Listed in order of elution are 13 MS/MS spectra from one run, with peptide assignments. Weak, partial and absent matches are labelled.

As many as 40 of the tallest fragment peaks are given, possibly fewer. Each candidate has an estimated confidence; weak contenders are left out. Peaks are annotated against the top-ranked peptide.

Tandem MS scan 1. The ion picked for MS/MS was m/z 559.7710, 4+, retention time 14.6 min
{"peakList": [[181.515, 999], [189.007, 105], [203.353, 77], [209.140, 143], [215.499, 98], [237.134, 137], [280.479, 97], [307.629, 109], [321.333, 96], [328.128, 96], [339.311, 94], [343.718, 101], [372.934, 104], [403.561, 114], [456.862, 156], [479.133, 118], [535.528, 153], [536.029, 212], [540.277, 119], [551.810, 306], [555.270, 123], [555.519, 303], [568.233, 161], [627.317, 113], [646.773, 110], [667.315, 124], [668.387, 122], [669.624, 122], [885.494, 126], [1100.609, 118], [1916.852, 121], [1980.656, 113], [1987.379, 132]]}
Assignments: -
Peptide call: no confident match

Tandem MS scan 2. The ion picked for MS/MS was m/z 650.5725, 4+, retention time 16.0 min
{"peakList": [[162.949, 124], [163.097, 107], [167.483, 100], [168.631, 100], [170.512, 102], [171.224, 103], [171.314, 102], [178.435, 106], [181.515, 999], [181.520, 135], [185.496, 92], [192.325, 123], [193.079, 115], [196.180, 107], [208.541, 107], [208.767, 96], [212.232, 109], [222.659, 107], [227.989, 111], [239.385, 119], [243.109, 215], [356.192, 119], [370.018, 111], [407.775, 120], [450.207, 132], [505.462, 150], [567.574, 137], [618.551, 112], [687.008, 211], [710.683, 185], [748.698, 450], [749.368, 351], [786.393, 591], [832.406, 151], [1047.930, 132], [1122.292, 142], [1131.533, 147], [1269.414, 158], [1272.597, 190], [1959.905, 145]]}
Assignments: -
Peptide call: no reliable match

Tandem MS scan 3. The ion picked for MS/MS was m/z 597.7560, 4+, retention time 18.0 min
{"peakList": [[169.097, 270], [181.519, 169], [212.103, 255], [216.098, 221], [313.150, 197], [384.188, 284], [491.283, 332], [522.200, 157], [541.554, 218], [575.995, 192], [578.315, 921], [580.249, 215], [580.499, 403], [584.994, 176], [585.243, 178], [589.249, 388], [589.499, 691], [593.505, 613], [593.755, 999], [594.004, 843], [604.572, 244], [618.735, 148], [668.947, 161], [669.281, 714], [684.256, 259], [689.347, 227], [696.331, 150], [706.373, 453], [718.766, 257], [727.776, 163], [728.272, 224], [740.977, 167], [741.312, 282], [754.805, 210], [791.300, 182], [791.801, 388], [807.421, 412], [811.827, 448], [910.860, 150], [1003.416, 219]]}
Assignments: -
Peptide call: not identified

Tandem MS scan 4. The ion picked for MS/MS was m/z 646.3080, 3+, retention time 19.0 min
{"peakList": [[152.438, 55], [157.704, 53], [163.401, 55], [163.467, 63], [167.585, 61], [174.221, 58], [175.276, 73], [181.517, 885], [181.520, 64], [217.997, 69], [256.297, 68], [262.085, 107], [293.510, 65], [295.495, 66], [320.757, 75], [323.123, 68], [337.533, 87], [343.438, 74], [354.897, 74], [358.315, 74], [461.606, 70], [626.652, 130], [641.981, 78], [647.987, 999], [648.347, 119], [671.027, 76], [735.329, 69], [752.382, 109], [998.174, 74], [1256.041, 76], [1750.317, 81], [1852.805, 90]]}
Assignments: -
Peptide call: no peptide assigned

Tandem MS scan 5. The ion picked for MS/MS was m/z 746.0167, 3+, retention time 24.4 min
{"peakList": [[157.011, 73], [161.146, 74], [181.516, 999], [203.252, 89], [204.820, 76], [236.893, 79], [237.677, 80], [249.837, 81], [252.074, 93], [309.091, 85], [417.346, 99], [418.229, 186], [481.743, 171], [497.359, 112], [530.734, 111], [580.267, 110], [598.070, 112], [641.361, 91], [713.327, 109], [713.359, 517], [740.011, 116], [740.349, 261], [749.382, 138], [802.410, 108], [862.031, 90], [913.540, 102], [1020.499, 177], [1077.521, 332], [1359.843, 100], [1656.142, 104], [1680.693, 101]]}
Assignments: -
Peptide call: no confident match

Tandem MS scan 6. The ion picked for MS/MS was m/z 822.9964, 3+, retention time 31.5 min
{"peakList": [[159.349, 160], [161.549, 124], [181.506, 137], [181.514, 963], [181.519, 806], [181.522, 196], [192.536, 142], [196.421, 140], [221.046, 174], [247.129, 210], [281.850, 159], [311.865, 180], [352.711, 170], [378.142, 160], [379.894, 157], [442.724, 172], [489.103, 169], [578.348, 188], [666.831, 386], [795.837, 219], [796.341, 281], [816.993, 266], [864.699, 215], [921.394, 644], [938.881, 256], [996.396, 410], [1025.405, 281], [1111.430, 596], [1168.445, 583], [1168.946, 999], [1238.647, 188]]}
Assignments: 247.129 y2, 795.837 b13^2, 796.341 b13^2 isotope, 816.993 precursor-H2O^3, 921.394 b7, 938.881 b17^2, 996.396 b18^2, 1168.445 b22^2, 1168.946 y22-NH3^2
Peptide call: IREDEYDPERDGDGDGGDGGDDI - 90%

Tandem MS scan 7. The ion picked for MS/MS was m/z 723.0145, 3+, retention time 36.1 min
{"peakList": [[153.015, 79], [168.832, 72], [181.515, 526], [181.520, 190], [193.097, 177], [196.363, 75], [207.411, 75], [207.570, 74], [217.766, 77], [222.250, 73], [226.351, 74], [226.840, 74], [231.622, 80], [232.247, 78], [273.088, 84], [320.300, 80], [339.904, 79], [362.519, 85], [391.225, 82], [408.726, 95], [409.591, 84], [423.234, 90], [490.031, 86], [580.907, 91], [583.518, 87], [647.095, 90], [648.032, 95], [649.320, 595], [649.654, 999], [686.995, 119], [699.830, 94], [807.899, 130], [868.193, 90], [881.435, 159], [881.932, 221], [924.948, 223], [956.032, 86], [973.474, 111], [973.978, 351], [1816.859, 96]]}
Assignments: -
Peptide call: unassigned

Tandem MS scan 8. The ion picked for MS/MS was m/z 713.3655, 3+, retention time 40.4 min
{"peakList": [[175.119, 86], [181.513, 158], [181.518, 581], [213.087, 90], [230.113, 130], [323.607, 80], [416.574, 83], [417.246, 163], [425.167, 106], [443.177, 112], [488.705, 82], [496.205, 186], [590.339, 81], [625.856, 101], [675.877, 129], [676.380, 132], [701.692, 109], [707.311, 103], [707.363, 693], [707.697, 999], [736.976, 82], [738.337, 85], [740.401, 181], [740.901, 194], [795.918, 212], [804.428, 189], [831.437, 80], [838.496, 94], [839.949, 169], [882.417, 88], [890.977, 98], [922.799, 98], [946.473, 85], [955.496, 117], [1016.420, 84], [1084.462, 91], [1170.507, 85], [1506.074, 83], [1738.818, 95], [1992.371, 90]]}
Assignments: 213.087 b2-NH3, 230.113 b2, 417.246 y5, 443.177 b4-NH3, 675.877 y14^2, 676.380 y14^2 isotope, 707.363 precursor-H2O^3, 707.697 precursor-NH3^3, 740.401 y15^2, 740.901 y15^2 isotope, 795.918 y16-NH3^2, 804.428 y16^2, 831.437 y17-NH3^2, 839.949 y17^2, 946.473 y19-NH3^2, 1170.507 b11-H2O
Peptide call: QTETAQETANNLHALVVGGGK - 90%

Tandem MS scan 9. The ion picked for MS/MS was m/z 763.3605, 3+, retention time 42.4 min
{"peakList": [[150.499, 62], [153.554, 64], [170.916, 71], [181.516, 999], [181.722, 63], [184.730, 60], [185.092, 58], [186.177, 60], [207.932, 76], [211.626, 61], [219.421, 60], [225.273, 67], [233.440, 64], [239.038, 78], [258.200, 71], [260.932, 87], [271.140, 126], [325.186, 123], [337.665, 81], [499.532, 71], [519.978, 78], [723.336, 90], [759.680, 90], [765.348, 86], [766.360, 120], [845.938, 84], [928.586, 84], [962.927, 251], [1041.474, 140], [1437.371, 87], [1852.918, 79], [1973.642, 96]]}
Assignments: -
Peptide call: unknown

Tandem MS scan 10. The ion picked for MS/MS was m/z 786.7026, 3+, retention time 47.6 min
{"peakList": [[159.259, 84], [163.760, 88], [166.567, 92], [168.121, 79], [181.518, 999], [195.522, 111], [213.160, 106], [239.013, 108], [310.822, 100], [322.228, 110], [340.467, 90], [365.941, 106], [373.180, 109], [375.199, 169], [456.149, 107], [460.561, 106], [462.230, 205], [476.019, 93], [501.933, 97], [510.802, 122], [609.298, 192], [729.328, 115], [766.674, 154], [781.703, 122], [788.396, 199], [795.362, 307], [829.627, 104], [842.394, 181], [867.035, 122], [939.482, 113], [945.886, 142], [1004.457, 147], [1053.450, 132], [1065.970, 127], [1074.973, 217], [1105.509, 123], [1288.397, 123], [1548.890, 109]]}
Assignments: -
Peptide call: unknown

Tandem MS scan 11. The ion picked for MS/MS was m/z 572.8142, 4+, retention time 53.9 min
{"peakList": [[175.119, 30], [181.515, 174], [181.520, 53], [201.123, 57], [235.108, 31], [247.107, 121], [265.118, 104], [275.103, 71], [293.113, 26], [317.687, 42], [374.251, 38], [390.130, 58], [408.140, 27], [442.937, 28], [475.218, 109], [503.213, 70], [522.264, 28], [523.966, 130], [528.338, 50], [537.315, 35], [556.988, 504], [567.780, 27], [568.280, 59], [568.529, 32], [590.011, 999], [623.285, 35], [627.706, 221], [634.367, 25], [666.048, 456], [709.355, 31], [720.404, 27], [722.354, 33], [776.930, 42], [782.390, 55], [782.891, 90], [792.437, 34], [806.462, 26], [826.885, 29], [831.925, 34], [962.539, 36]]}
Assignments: 175.119 y1, 265.118 a2, 275.103 b2-H2O, 293.113 b2, 390.130 b3-H2O, 408.140 b3, 442.937 y11^3, 503.213 b4-H2O, 523.966 y13^3, 528.338 y9^2, 556.988 y14^3, 590.011 y15^3, 627.706 y16^3, 666.048 y17^3, 720.404 y18^3, 776.930 y13-NH3^2
Peptide call: EYDIVVNERDILGTQLVRR - 95%
Probable second peptide in the scan: KDFTMVFDAMHAVTGPYAKR (4+), giving 374.251 y3, 537.315 y4, 623.285 b5, 634.367 y5, 722.354 b6, 792.437 y7, 962.539 y9

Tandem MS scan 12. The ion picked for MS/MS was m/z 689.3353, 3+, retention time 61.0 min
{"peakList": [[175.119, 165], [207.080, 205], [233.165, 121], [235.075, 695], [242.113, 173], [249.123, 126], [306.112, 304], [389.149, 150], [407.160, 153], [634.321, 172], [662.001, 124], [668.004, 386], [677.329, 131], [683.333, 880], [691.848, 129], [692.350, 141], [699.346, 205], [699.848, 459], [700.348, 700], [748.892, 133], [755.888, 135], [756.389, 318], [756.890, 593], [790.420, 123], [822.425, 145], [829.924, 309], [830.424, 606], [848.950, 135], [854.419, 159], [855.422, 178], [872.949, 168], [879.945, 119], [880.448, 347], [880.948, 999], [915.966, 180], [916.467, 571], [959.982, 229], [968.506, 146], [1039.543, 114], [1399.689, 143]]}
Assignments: -
Peptide call: no peptide assigned

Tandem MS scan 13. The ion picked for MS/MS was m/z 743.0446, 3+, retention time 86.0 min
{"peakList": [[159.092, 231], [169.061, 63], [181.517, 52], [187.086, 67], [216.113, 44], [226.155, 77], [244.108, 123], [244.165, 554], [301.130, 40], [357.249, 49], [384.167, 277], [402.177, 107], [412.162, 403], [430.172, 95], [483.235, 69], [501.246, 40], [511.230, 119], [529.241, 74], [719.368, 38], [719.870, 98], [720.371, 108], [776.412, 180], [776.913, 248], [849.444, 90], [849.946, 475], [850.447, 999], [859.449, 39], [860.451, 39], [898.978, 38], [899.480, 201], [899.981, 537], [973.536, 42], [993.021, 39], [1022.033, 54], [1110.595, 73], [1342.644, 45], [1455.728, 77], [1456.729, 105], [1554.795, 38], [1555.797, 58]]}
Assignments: 159.092 immonium W, 169.061 b2-H2O, 226.155 y2-H2O, 244.165 y2, 301.130 int GGW, 357.249 y3, 402.177 a4, 412.162 b4-H2O, 430.172 b4, 501.246 a5, 511.230 b5-H2O, 529.241 b5, 719.368 y12^2, 719.870 y12^2 isotope, 720.371 y12^2 2nd isotope, 849.444 y14^2, 849.946 y14^2 isotope, 859.449 y7, 860.451 y7 isotope, 898.978 y15^2, 899.480 y15^2 isotope
Peptide call: EGGWVFLDNVHLMQGWIPK at M+1 - 90%

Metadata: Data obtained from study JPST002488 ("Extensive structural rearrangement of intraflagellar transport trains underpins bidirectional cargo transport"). The material is from Chlamydomonas reinhardtii. The study determines the structure of retrograde intraflagellar transport trains in Chlamydomonas cilia using cryo-electron tomography and in situ cross-linking mass spectrometry. Cilia from a temperature-sensitive dynein-2 mutant, shifted to the restrictive temperature to enrich retrograde trains, were cross-linked with DSSO during deciliation. Size-exclusion fractions of the digest were analysed by LC-MS in two independent preparations. Digest: trypsin. Acquisition instrument: Orbitrap Eclipse.